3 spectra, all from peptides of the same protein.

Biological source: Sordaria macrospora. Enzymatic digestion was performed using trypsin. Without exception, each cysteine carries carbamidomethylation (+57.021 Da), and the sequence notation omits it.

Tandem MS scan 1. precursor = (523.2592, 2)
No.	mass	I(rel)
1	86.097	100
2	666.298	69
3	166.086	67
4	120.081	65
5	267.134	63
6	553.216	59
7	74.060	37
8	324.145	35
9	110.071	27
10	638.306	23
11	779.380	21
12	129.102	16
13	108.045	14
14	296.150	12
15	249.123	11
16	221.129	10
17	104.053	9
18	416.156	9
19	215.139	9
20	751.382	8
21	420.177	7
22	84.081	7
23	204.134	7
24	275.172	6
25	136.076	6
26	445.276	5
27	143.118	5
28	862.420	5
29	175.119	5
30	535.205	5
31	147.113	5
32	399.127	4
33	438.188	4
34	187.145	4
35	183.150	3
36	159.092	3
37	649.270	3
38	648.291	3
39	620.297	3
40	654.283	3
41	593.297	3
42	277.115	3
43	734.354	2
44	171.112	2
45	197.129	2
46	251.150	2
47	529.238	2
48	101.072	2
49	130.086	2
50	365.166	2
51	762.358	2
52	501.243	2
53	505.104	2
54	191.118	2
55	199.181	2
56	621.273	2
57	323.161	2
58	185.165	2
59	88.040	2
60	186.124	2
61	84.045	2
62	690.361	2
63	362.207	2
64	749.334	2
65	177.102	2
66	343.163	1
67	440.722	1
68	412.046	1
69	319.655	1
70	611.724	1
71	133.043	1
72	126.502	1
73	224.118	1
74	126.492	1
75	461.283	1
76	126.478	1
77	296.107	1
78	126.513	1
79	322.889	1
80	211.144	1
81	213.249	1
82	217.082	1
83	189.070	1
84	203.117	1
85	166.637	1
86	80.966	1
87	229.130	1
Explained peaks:
mz,ion
166.09,y1
267.13,y2
324.15,b2
438.19,b3
553.22,b4
277.12,b4(2+)
666.30,b5
779.38,b6
440.72,b7(2+)
249.12,y2-H2O
362.21,y3-H2O
420.18,b3-H2O
535.21,b4-H2O
648.29,b5-H2O
649.27,b5-NH3
762.36,b6-NH3
862.42,b7-H2O
296.15,a2
638.31,a5
187.15,internal-IT-CO
197.13,internal-IT-H2O
215.14,internal-IT
343.16,internal-NDI
416.16,internal-WND
529.24,internal-WNDI
74.06,imm. T
86.10,imm. L/I
88.04,imm. D
110.07,imm. H
120.08,imm. F
159.09,imm. W
First choice: HWNDIITF [very strong, 99%]

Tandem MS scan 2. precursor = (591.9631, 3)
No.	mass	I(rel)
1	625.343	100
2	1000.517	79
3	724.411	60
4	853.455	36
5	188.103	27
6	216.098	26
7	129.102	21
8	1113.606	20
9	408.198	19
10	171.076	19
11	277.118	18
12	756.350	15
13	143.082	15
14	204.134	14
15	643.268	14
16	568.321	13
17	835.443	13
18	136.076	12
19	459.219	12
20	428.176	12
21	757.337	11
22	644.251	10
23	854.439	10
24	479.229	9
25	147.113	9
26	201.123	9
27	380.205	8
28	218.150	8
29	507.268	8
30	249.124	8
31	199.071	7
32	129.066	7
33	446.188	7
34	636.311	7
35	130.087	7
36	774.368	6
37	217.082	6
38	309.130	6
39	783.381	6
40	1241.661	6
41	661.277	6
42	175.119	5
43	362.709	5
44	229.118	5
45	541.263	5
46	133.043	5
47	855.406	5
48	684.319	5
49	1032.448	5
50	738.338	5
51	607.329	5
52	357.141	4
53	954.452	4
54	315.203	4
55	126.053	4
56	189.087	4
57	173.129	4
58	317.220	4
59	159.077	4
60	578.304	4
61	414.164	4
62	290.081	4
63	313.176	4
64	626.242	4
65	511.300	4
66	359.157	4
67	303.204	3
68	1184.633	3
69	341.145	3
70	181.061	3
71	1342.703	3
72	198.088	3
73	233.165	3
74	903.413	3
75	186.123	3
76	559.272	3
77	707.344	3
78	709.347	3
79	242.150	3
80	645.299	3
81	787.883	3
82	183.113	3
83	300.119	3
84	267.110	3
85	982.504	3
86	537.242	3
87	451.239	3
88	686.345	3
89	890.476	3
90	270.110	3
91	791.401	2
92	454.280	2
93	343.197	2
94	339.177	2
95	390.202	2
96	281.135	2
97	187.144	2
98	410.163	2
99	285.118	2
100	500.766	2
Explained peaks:
mz,ion
147.11,y1
218.15,y2
317.22,y3
454.28,y4
511.30,y5
568.32,y6
625.34,y7
313.18,y7(2+)
724.41,y8
362.71,y8(2+)
853.46,y9
1000.52,y10
500.77,y10(2+)
1113.61,y11
1184.63,y12
1241.66,y13
1342.70,y14
216.10,b2
661.28,b7
774.37,b8
129.10,y1-H2O
130.09,y1-NH3
201.12,y2-NH3
835.44,y9-H2O
982.50,y10-H2O
198.09,b2-H2O
199.07,b2-NH3
285.12,b3-H2O
414.16,b4-H2O
643.27,b7-H2O
644.25,b7-NH3
756.35,b8-H2O
757.34,b8-NH3
903.41,b9-H2O
188.10,a2
129.07,internal-GA
159.08,internal-TG
171.08,internal-TS-H2O
189.09,internal-TS
217.08,internal-SE
229.12,internal-EV
242.15,internal-GAI
249.12,internal-FE-CO
277.12,internal-FE
309.13,internal-GGGH
343.20,internal-TGAI
359.16,internal-ETGA
390.20,internal-IFE
First choice: NTSETGAIFEVGGGHVAK [very strong, 99%]

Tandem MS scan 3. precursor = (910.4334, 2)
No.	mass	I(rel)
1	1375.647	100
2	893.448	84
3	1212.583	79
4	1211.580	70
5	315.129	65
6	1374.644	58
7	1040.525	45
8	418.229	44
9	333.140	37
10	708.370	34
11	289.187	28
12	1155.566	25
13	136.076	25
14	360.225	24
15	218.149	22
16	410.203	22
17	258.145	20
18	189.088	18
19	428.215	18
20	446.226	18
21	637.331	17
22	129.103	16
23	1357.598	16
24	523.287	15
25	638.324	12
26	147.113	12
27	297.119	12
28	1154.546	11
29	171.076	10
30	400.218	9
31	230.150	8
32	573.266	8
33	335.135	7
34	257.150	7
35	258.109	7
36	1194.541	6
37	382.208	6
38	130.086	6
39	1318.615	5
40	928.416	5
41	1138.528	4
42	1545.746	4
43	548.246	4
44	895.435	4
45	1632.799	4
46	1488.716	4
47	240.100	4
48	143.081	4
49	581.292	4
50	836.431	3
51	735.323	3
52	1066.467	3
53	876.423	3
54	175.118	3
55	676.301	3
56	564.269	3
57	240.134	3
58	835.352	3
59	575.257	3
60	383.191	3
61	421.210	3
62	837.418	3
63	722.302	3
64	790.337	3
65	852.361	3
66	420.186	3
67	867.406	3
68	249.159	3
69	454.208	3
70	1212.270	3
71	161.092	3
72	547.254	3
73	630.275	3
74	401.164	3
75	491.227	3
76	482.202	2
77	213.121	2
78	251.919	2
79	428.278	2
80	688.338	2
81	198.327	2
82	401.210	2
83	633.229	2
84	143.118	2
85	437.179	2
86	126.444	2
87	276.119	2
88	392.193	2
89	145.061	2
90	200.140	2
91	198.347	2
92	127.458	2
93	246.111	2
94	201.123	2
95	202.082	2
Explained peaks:
mz,ion
147.11,y1
218.15,y2
289.19,y3
360.23,y4
523.29,y5
637.33,y6
708.37,y7
836.43,y8
893.45,y9
1040.53,y10
1211.58,y12
1374.64,y13
189.09,b2
276.12,b3
333.14,b4
446.23,b5
129.10,y1-H2O
130.09,y1-NH3
200.14,y2-H2O
201.12,y2-NH3
876.42,y9-NH3
1194.54,y12-NH3
171.08,b2-H2O
258.11,b3-H2O
315.13,b4-H2O
428.22,b5-H2O
161.09,a2
418.23,a5
143.08,internal-AA
145.06,internal-SG
240.13,internal-SGI-H2O
246.11,internal-TSG
258.15,internal-SGI
335.14,internal-YGN
420.19,internal-ANYA
421.21,internal-SGIY
482.20,internal-YGNF
136.08,imm. Y
1212.58,y12+i
First choice: STSGIYGNFGQANYAAAK [very strong, 99%]

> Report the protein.
Peroxisomal hydratase-dehydrogenase-epimerase (SMACR_09269, A0A8S8ZHD1).

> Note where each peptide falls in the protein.
NTSETGAIFEVGGGHVAK (230-247), STSGIYGNFGQANYAAAK (445-462), HWNDIITF (567-574).

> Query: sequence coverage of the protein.
The coverage comes to 44 of 894 residues, or 5%.